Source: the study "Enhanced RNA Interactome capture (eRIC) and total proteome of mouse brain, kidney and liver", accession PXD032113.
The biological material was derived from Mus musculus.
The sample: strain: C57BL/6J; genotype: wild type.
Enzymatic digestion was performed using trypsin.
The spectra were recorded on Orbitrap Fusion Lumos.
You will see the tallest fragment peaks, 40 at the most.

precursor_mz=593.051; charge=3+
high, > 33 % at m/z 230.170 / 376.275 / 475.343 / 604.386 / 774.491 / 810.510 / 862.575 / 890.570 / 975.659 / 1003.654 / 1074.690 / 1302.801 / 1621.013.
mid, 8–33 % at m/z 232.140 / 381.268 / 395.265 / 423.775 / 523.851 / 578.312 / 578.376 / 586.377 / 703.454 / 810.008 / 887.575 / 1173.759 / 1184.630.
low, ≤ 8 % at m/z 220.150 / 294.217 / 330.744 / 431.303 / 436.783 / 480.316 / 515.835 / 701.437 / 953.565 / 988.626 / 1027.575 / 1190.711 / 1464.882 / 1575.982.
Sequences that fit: {"(+229.16)-K(+229.16)TTTIAVEVK(+229.16)": "99%"}
Mods: a TMT 6/10/11-plex tag on the N-terminus, a TMT 6/10/11-plex tag on K1 and a TMT 6/10/11-plex tag on K10; Formula: C72[13C]12H148N15[15N]3O22; Calculated mass: 1776.1329 Da; Bond coverage: 8 of 9; Protein: Vigilin (Hdlbp, Q8VDJ3); Observed mass: 1776.131 Da; Residues whose order the peaks leave open: none
Peaks accounted for: 376.275 -> y1, 475.343 -> y2, 604.386 -> y3, 703.454 -> y4, 774.491 -> y5, 887.575 -> y6, 988.626 -> y7, 1190.711 -> y9, 294.217 -> b1++, 395.265 -> b3++, 890.570 -> b4, 1003.654 -> b5, 1074.690 -> b6, 1173.759 -> b7, 1302.801 -> b8, 701.437 -> b9++, 586.377 -> y3-H2O, 436.783 -> b4-H2O++, 578.376 -> b7-H2O++, 862.575 -> a4, 975.659 -> a5, 230.170 -> tag ion